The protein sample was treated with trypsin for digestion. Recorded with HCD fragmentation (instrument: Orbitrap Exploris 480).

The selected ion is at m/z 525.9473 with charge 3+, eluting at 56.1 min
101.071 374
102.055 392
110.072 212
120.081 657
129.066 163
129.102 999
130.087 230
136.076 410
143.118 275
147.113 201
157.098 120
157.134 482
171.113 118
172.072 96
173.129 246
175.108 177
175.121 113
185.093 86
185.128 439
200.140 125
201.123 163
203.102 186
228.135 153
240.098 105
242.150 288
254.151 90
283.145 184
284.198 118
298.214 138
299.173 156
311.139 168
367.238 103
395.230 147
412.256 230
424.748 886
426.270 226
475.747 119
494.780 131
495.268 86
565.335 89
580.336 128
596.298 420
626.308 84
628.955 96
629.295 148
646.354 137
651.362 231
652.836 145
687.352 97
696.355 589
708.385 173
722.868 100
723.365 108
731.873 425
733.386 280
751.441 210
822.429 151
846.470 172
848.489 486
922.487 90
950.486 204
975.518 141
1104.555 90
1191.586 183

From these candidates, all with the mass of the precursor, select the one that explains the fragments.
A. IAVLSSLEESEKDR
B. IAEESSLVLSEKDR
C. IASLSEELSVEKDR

The answer is C, IASLSEELSVEKDR.

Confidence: 99%
What each peak is:
imm(E): 102.055
a2: 157.134
y1: 175.121
b2: 185.128
b3-H2O: 254.151
b4-H2O: 367.238
y10(2+): 596.298
y5: 646.354
y11(2+): 652.836
y12-H2O(2+): 687.352
y12(2+): 696.355
y13-H2O(2+): 722.868
y13-NH3(2+): 723.365
y13(2+): 731.873
y6: 733.386
y7: 846.470
y8: 975.518
y9: 1104.555
y10: 1191.586